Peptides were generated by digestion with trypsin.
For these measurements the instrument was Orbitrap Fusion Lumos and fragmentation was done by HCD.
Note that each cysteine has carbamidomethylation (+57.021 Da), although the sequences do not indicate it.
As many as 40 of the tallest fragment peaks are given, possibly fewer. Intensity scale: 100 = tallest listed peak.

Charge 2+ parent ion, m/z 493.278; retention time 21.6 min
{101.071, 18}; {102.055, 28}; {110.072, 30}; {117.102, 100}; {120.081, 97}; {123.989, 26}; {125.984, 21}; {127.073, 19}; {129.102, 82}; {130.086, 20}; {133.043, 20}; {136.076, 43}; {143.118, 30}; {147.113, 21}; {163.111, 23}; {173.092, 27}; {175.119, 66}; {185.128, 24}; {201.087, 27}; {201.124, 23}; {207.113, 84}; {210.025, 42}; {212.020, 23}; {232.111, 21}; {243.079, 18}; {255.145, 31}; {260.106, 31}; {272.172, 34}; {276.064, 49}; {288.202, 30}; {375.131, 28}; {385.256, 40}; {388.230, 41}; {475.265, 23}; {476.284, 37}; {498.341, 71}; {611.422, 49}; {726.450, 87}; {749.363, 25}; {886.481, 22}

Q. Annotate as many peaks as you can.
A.
175.119 y1 +R
272.172 y2 +P
385.256 y3 +L
498.341 y4 +I
611.422 y5 +I
726.450 y6 +D
886.481 y7 +C
260.106 b2 +VC
375.131 b3 +D
255.145 y2-NH3
232.111 a2
133.043 immonium C(cam)

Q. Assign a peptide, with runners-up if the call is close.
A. VCDIILPR
Posterior probability: 0.99
Could also be: none close

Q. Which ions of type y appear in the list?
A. y1, y2, y3, y4, y5, y6 and y7.

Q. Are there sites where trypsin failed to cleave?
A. There are none.

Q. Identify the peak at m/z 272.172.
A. At m/z 272.172 the ion is y2, which denotes the last 2 residues (PR), charge 1+.